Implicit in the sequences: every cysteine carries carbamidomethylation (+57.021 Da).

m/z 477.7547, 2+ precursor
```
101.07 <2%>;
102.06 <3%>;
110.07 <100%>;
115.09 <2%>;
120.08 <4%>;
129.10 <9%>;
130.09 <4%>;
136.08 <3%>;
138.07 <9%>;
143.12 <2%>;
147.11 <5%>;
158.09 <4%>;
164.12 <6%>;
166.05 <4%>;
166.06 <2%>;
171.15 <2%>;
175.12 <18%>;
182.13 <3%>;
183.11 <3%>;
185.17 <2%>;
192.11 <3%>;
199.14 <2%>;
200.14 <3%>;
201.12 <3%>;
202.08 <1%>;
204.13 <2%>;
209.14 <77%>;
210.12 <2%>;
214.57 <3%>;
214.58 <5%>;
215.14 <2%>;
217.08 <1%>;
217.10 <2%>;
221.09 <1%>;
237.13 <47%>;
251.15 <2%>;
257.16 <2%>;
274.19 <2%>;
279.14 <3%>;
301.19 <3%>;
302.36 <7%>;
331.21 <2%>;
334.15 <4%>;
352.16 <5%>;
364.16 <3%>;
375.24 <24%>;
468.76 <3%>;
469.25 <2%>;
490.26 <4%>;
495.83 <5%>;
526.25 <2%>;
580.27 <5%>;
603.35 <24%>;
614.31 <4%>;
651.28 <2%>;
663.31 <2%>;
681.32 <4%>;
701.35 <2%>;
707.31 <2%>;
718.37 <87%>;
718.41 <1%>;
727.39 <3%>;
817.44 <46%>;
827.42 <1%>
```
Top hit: HVDLDTVR
Estimated confidence: almost certain, 99%
Chemical formula: C40H67N13O14
Calculated mass: 953.4930 Da
Share of listed intensity explained: 78%
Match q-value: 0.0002
Peak assignments: 110.07 is imm. H, 158.09 is y1-NH3, 175.12 is y1, 183.11 is int TV-H2O, 201.12 is int TV, 209.14 is a2, 217.08 is int DT, 237.13 is b2, 257.16 is y2-NH3, 274.19 is y2, 334.15 is b3-H2O, 352.16 is b3, 375.24 is y3, 490.26 is y4, 580.27 is b5, 603.35 is y5, 663.31 is b6-H2O, 681.32 is b6, 701.35 is y6-NH3, 718.37 is y6, 817.44 is y7

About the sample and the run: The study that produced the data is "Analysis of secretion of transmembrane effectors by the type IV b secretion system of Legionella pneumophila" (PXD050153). Sample: Legionella pneumophila. The peptides result from digestion with trypsin. The fragmentation method was HCD, and the measurements were made on Q Exactive.